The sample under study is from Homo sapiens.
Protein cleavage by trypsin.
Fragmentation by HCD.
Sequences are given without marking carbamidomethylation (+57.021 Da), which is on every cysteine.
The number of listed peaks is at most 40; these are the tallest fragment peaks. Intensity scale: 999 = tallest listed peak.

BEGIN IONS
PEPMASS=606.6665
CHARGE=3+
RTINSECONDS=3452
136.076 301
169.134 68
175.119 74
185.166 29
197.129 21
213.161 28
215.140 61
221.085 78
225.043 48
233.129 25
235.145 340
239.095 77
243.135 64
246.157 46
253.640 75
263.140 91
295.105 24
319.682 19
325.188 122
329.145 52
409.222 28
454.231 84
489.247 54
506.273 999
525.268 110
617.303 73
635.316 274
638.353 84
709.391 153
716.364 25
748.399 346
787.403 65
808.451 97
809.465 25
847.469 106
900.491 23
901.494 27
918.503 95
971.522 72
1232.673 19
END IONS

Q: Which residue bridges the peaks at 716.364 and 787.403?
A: The match is alanine (A): gap 71.039, residue mass 71.037.

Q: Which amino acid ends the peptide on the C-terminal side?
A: Arginine, symbol R.

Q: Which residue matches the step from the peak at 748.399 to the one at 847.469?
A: Difference 99.070, in line with valine (V) (residue mass 99.068).

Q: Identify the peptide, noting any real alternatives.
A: VYPVQEALAVLEPYAR
Match probability: 99%

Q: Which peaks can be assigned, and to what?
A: y4 506.273, y6 748.399, a2 235.145, Imm-Y 136.076, y5 635.316, int(PVQ) 325.188, int(PVQEA) 525.268, y7 847.469, y8 918.503, b2 263.140, int(PVQE) 454.231, int(PVQEAL) 638.353, y4 2+ 253.640, y1 175.119, y5-H2O 617.303, b9 971.522, int(PV-CO) 169.134, b7 787.403, int(LE) 243.135, int(LE-CO) 215.140, y4-NH3 489.247, int(QEA) 329.145, y2 246.157, int(VL-CO) 185.166, y3 409.222, int(VL) 213.161, b6 716.364, b8 900.491, int(PV) 197.129

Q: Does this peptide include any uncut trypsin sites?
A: The peptide contains none.

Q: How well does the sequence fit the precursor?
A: Expected m/z 606.6647; deviation +2.9 ppm.